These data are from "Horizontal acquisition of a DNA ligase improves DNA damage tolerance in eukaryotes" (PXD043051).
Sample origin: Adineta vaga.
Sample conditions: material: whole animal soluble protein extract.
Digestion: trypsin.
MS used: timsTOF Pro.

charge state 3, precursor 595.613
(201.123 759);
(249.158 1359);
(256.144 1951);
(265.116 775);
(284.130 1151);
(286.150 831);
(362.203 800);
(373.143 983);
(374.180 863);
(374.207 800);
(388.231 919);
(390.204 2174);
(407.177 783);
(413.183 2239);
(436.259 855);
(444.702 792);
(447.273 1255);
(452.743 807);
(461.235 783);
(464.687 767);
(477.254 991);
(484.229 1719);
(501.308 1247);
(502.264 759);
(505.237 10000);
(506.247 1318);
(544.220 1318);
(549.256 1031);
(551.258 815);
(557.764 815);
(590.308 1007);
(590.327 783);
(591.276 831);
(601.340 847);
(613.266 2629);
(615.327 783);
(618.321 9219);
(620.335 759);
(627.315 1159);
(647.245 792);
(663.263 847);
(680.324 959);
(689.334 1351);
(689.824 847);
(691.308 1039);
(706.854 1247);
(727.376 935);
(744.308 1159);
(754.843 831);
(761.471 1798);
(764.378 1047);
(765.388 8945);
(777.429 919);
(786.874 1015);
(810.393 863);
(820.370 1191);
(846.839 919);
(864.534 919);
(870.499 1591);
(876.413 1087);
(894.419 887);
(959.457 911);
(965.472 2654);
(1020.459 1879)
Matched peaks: a2 = 249.158 | y2-NH3 = 286.150 | y3 = 390.204 | internal PWE = 413.183 | y4 = 505.237 | internal MPWE = 544.220 | internal PWEAE = 613.266 | y5 = 618.321 | y11-H2O^2 = 680.324 | y11^2 = 689.334 | y12^2 = 754.843 | y6 = 765.388 | b6 = 820.370 | y7-H2O = 876.413 | y7 = 894.419 | y8 = 965.472 | b8 = 1020.459
Candidate peptides:
1. YIMPWEAEFIDSQR: 99%
Modified residues: none | Molecular formula: C82H117N19O24S | Share of listed intensity explained: 51% | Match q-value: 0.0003 | Order taken from the database: Y1-I2, P4-E6, S12-R14